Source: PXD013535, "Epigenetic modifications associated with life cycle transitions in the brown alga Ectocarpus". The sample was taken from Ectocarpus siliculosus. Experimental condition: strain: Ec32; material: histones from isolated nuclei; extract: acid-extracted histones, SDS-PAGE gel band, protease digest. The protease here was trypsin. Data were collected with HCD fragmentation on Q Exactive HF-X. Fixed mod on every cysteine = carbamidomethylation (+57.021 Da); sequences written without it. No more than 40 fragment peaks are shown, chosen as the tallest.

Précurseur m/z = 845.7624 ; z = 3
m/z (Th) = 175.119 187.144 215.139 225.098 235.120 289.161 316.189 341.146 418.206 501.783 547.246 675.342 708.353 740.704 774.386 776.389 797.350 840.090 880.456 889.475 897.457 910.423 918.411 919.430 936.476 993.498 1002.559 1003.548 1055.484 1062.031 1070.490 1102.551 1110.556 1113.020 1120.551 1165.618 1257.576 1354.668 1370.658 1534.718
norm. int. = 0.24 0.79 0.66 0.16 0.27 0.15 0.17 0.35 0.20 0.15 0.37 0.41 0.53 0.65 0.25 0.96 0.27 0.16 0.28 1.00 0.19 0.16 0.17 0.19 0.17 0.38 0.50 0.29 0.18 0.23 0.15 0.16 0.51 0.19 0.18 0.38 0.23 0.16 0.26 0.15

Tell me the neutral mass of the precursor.
The m/z less the proton mass (1.00728), all multiplied by 3, is 2534.265 Da.

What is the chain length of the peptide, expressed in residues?
Residue count: 22.

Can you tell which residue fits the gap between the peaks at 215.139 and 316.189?
The gap is 101.050, which matches threonine (T), residue mass 101.048.

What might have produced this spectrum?
1. TITPHNTFESELYILTKEEGGR: 99%

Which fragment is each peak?
175.119: y1, 187.144: a2, 215.139: b2, 235.120: internal-PH, 289.161: y3, 316.189: b3, 418.206: y4, 501.783: y9^2, 547.246: y5, 675.342: y6, 740.704: y19^3, 774.386: y20^3, 776.389: y7, 840.090: precursor-NH3^3, 880.456: b15^2, 889.475: y8, 936.476: y16^2, 993.498: y17^2, 1002.559: y9, 1062.031: y18^2, 1110.556: y19^2, 1165.618: y10, 1257.576: b11, 1370.658: b12